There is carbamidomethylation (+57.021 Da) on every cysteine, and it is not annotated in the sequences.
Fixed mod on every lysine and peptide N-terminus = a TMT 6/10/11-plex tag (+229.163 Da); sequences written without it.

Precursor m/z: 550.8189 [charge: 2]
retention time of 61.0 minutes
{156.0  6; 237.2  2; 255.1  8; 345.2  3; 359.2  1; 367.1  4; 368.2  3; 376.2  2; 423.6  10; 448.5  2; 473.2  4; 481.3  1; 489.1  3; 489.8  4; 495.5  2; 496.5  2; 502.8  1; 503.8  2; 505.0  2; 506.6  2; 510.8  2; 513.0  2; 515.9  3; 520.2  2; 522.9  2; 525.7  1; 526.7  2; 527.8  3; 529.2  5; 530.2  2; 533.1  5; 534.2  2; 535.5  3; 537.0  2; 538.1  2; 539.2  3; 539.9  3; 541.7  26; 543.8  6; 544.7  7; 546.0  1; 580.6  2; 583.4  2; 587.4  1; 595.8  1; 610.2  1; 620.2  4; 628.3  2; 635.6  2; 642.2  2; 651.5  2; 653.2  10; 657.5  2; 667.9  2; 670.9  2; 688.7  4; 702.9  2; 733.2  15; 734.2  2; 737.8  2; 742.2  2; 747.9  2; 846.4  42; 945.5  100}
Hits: {"EGGFLLVH": "99%"}
Chemical formula: C49[13C]4H82N11[15N]O13
Monoisotopic mass: 1099.6229 Da
Precursor mass error: +0.3 ppm
Intensity explained: 60%
Backbone bonds with an ion: 5 of 7
Organism: Mus musculus
Termini: one end was not made by the enzyme
Order not shown by the fragments: E1-G3
Peak assignments:
y1 156.0
y2 255.1
y3 368.2
b3 473.2
p-H2O++ 541.7
b4 620.2
b5 733.2
b5 M+1 734.2
b6 846.4
b7 945.5

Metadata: This sample is of Mus musculus origin. Digestion enzyme: trypsin. Fragmentation | CID. MS2 resolution: low (0.5 m/z tolerance).